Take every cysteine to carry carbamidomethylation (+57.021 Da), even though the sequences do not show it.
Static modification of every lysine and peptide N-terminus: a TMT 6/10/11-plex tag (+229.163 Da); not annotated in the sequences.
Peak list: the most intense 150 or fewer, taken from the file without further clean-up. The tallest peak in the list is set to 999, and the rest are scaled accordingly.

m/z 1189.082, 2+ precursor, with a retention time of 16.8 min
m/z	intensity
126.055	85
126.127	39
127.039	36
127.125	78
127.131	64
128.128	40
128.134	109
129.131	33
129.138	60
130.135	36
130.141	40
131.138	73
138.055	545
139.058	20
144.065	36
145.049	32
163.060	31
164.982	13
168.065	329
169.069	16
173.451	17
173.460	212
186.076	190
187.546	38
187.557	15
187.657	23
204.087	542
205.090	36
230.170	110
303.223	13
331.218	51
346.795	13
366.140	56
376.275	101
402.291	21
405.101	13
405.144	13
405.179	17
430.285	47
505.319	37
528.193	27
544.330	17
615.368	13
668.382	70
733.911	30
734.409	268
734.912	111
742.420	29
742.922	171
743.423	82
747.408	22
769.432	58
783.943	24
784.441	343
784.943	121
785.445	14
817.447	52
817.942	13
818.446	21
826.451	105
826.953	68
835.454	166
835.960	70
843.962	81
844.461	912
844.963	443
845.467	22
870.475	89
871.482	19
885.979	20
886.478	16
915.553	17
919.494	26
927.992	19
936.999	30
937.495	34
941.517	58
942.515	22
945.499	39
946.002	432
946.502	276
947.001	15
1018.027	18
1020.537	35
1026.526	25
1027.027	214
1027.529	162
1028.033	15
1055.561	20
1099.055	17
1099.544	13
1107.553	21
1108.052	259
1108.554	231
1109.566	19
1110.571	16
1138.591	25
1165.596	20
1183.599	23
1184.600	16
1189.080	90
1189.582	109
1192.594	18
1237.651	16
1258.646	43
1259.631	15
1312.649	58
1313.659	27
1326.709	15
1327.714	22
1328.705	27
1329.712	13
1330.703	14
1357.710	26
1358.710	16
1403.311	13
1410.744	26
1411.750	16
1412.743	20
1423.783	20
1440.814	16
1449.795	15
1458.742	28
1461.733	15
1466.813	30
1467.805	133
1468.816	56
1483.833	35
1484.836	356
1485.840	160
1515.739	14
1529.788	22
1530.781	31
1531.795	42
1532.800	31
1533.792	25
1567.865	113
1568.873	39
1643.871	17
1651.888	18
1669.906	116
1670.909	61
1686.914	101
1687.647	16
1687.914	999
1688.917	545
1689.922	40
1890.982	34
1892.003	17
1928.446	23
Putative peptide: TVN[Glycan:HexNAc2Hex3]ATTYEK
Assignment confidence: probable
Close rivals: nothing close
Formula: C94[13C]8H167N15[15N]2O46
Bond coverage: 8 of 8
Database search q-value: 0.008
Observed mass: 2376.149 Da
Matched peaks: y1 +K = 376.28; y2 +E = 505.32; y3 +Y = 668.38; y4 +T = 769.43; y5 +T = 870.48; y6 +A = 941.52; y7 +N = 1055.56; b1 +T = 331.22; b2 +V = 430.29; b3 +N = 544.33; b4 +A = 615.37; a1 = 303.22; a2 = 402.29; HexNAc fragment oxonium = 138.06; HexNAc fragment oxonium = 144.07; HexNAc-2H2O oxonium = 168.07; HexNAc-H2O oxonium = 186.08; HexNAc oxonium = 204.09; HexHexNAc oxonium = 366.14; Hex2HexNAc oxonium = 528.19; Y0^2 = 742.92; Y1^2 = 844.46; Y2^2 = 946.00; Y3^2 = 1027.03; Y4^2 = 1108.05; Y0 = 1484.84; Y1 = 1687.91; Y2 = 1890.98; precursor^2 = 1189.08; whole tag = 230.17; reporter = 126.13; reporter = 127.13; reporter = 127.13; reporter = 128.13; reporter = 128.13; reporter = 129.13; reporter = 129.14; reporter = 130.14; reporter = 130.14; reporter = 131.14; HexNAc fragment oxonium 13C = 139.06; HexNAc-2H2O oxonium 13C = 169.07; HexNAc oxonium 13C = 205.09; Y0^2 13C = 743.42; Y1^2 13C = 844.96; Y1^2 13C2 = 845.47; y5 13C = 871.48; y6 13C = 942.52; Y2^2 13C = 946.50; Y2^2 13C2 = 947.00; Y3^2 13C = 1027.53; Y3^2 13C2 = 1028.03; Y4^2 13C = 1108.55; precursor^2 13C = 1189.58; Y0 13C = 1485.84; Y1 13C = 1688.92; Y1 13C2 = 1689.92

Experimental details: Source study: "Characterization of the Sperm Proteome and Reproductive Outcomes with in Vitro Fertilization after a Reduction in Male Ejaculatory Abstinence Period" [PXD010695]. The analysed material came from Homo sapiens. Conditions of this sample: material: sperm from semen; clinical group: normal. The peptides come from proteins digested with trypsin. MS instrument: Orbitrap Fusion | fragmentation: HCD.